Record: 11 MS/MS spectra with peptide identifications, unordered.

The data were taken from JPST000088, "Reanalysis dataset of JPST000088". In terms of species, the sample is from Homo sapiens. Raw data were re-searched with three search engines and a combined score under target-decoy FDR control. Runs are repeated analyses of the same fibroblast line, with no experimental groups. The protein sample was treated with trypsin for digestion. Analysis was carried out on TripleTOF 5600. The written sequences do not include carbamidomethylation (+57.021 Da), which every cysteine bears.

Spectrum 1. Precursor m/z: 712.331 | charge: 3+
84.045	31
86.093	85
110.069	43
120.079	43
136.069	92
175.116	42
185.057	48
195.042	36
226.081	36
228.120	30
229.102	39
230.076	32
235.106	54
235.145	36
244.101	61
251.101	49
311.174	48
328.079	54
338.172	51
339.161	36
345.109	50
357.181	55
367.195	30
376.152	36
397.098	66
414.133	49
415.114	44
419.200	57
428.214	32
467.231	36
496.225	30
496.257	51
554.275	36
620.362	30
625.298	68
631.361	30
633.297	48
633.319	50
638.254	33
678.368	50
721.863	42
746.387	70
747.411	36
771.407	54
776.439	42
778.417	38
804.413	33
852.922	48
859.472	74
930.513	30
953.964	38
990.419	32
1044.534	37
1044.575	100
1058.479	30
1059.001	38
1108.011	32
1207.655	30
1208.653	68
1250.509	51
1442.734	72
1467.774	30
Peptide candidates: {"DNDSYVSFYNALLHEGYK": 0.90}
Marked peaks: imm(E-H2O) 84.045; imm(H) 110.069; imm(F) 120.079; b2 230.076; b3-NH3 328.079; b3 345.109; y3 367.195; b4-H2O 414.133; b4-NH3 415.114; y5 633.297; y6 746.387; y7 859.472; y8 930.513; y9 1044.534

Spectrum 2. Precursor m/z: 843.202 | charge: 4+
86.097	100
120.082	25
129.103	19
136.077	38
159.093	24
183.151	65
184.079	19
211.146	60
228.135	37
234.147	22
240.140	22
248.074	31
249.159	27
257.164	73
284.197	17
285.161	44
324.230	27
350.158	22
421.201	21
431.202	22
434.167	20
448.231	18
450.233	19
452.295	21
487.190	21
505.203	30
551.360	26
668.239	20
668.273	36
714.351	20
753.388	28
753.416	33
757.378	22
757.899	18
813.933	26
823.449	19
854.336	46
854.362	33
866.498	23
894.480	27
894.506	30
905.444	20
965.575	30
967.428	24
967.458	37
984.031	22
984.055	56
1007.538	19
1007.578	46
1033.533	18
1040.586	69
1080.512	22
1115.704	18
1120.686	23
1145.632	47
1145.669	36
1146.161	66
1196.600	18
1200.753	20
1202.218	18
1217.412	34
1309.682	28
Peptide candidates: {"SCWAYWILPIIGAVLLGFLYRYYTSESK": 0.90}
Marked peaks: imm(L/I) 86.097; imm(F) 120.082; y1-H2O 129.103; imm(Y) 136.077; imm(W) 159.093; internal GAV 228.135; y2 234.147; b2 248.074; internal ILP 324.230; y4 450.233; internal PIIGA 452.295; b4-H2O 487.190; internal PIIGAV 551.360; y6 714.351; y12 2+ 757.378; y13 2+ 813.933; b6 854.336; b7 967.428; y17 2+ 984.031; y18 2+ 1040.586; b8 1080.512; y20 2+ 1145.632; y10 1309.682

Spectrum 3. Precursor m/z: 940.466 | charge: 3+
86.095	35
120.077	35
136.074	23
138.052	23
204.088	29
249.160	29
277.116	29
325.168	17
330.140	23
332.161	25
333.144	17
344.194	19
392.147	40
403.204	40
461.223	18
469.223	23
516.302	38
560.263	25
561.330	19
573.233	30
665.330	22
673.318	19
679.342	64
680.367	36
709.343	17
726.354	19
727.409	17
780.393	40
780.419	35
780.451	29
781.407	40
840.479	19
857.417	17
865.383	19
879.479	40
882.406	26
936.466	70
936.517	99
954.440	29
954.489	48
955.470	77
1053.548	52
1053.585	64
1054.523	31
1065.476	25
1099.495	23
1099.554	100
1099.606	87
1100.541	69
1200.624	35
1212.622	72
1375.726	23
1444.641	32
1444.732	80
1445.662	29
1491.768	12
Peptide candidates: {"GLSHPFSIDVFEDYIYGVTYINNR": 0.90}
Marked peaks: imm(L/I) 86.095; imm(Y) 136.074; internal PFS 332.161; internal FED 392.147; y3 403.204; internal SHPF 469.223; b12 2+ 665.330; y5 679.342; b7 726.354; y6 780.393; y7 879.479; b9-H2O 936.466; b10 1053.548; y9 1099.554; b11 1200.624; y10 1212.622; y11 1375.726

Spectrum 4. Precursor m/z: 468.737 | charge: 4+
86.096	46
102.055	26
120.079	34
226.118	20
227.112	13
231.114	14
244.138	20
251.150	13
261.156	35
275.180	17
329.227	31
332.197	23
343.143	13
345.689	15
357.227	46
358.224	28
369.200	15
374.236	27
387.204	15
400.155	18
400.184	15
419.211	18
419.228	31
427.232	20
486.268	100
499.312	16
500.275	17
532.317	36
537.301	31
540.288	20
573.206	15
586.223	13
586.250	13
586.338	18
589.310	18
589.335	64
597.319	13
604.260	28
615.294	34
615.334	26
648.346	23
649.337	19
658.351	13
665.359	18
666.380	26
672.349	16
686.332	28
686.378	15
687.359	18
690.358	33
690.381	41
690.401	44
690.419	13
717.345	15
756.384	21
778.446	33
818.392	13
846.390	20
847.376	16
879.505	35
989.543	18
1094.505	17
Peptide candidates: {"RSIEEACFTLQYLNK": 0.99}
Marked peaks: imm(L/I) 86.096; imm(E) 102.055; imm(F) 120.079; b2-NH3 227.112; b2 244.138; y2 261.156; a3 329.227; b3 357.227; y3 374.236; b4 486.268; y4 537.301; y5-NH3 648.346; y5 665.359; y6 778.446; b7 846.390; y7 879.505; b9 1094.505

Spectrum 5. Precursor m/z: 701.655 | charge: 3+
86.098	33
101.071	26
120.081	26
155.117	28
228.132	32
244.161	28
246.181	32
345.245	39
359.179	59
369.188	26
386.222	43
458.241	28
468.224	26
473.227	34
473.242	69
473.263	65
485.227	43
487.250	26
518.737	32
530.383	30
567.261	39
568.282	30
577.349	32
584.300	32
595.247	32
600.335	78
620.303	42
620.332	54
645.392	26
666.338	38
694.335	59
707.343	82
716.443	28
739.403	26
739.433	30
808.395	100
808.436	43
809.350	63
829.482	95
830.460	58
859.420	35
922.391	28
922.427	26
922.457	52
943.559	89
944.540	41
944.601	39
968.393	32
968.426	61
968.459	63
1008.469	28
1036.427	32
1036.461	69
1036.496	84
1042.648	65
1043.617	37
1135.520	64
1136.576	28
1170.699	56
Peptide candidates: {"DDLNHVDLNVCTSFSGPGR": 0.90}
Marked peaks: imm(L/I) 86.098; imm(F) 120.081; y4-NH3 369.188; y5 473.242; b9 2+ 518.737; b10 2+ 568.282; b5 595.247; y7 707.343; y8 808.395; b7 809.350; b8 922.427; y9 968.426; a9 1008.469; b9 1036.461; b10 1135.520

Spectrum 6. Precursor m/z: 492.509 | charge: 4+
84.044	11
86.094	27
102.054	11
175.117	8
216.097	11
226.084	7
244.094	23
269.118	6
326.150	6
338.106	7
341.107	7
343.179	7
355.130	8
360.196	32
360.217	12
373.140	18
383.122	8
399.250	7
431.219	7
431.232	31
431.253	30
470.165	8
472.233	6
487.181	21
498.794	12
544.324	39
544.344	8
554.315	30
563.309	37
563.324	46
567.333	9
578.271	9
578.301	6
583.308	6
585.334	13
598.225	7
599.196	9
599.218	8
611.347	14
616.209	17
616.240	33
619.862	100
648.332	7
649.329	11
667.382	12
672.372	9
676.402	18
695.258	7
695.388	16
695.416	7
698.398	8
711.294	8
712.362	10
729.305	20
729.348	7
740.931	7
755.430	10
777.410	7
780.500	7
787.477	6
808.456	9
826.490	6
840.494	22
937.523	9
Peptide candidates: {"NENEEILERPAQLANAR": 0.99}
Marked peaks: imm(E-H2O) 84.044; imm(L/I) 86.094; imm(E) 102.054; y1 175.117; a2 216.097; b2-H2O 226.084; b2 244.094; b3-NH3 341.107; y3-NH3 343.179; y3 360.196; y4 431.232; b4 487.181; y9 2+ 498.794; y5 544.324; y10-H2O 2+ 554.315; y10 2+ 563.309; b5-NH3 599.196; y11-NH3 2+ 611.347; b5 616.209; y11 2+ 619.862; y12-H2O 2+ 667.382; y6 672.372; y12 2+ 676.402; b6-H2O 711.294; b6 729.305

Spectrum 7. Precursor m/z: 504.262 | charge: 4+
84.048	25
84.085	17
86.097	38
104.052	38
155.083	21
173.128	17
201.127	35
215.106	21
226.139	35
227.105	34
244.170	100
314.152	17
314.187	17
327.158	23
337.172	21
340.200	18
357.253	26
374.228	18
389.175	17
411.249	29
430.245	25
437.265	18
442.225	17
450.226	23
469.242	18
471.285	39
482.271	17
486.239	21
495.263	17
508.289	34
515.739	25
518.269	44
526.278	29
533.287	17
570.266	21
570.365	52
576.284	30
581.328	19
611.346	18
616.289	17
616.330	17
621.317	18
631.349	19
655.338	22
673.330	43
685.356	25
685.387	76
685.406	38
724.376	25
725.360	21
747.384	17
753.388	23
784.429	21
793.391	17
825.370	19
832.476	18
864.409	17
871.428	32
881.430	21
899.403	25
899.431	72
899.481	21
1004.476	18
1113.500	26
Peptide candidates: {"ISMPGFKGEGPEVDVNLPK": 0.90}
Marked peaks: imm(L/I) 86.097; imm(M) 104.052; a2 173.128; b2 201.127; y2 244.170; b3-H2O 314.152; y3 357.253; internal PGFK 430.245; y4 471.285; b5 486.239; y5 570.365; y6 685.387; b10 1004.476

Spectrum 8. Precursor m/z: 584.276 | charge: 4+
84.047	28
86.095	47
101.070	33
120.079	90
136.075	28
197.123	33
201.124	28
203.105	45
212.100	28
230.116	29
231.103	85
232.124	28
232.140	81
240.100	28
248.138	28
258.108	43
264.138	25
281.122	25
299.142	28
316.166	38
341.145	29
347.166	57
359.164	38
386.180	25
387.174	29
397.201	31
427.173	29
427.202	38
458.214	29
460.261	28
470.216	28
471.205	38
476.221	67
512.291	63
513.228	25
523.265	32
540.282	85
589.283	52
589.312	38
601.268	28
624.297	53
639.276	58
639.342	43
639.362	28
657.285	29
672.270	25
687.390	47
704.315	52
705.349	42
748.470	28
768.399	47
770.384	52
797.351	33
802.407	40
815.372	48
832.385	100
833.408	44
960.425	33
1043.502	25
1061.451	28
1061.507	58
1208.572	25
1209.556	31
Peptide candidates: {"TEPGGSQLVEQFTQQDLEDGR": 0.90}
Marked peaks: imm(L/I) 86.095; imm(Q) 101.070; imm(F) 120.079; a2 203.105; y2 232.140; internal EPGG 341.145; y3 347.166; y5 589.283; b7-H2O 639.276; b7 657.285; y6 704.315; y7 832.385; y8 960.425; y19-H2O 2+ 1043.502; y10 1208.572

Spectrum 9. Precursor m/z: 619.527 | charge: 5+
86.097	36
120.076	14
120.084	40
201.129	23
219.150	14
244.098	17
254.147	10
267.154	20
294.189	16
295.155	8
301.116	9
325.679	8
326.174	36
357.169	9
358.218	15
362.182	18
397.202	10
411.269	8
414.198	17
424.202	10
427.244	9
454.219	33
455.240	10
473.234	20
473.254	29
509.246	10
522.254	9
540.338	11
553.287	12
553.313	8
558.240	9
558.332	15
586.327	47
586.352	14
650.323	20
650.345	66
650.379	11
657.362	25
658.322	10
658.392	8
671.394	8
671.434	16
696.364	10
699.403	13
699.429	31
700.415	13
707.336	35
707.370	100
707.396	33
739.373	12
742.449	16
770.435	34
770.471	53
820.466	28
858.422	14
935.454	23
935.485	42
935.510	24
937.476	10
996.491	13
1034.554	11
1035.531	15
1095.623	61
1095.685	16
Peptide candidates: {"LPFLDIAPLDIGGADQEFFVDIGPVCFK": 0.90}
Marked peaks: imm(L/I) 86.097; imm(F) 120.084; y2 294.189; internal GGAD 301.116; y5 2+ 325.679; internal PLD 326.174; b3 358.218; y3 454.219; internal FFVD 509.246; y4 553.287; a5 558.332; b5 586.327; y5 650.323; b6 699.403; y6 707.370; b7 770.435; y8 935.454; y9 1034.554; b10 1095.623

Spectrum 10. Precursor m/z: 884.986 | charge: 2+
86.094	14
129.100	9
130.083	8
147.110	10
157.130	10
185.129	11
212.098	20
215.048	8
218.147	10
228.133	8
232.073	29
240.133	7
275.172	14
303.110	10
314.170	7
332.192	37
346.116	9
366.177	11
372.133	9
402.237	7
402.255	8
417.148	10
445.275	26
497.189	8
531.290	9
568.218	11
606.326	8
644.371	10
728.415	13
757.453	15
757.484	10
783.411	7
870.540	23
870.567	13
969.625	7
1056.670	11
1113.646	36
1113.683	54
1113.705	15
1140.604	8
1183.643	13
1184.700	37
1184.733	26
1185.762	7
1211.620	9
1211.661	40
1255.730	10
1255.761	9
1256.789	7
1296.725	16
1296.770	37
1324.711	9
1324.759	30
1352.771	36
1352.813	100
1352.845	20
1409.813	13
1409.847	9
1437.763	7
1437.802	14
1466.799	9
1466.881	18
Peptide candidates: {"NLEEERQILLQQQK": 0.90}
Marked peaks: imm(L/I) 86.094; b2 228.133; y2 275.172; y4 531.290; y5 644.371; y6 757.453; y7 870.540

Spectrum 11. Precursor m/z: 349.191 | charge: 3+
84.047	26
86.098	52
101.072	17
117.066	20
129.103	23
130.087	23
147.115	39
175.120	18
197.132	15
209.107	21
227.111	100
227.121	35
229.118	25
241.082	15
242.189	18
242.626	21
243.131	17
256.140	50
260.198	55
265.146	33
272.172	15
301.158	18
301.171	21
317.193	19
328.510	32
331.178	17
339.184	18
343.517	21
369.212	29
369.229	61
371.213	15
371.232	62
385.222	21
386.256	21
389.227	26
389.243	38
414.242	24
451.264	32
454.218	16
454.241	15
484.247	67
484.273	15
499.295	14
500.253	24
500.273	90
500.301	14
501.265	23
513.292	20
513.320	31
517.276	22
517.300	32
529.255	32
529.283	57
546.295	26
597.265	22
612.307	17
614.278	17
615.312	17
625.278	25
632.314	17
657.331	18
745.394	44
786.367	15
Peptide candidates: {"DRLGSQELK": 0.98}
Marked peaks: imm(L/I) 86.098; imm(Q) 101.072; y1-H2O 129.103; y1-NH3 130.087; y1 147.115; y2-H2O 242.189; b5-H2O 2+ 256.140; y2 260.198; b5 2+ 265.146; y6 2+ 331.178; prec-NH3 3+ 343.517; y3-H2O 371.232; b3 385.222; y3 389.243; y4-H2O 499.295; y4-NH3 500.273; y4 517.300; b5 529.283; b6 657.331; b7 786.367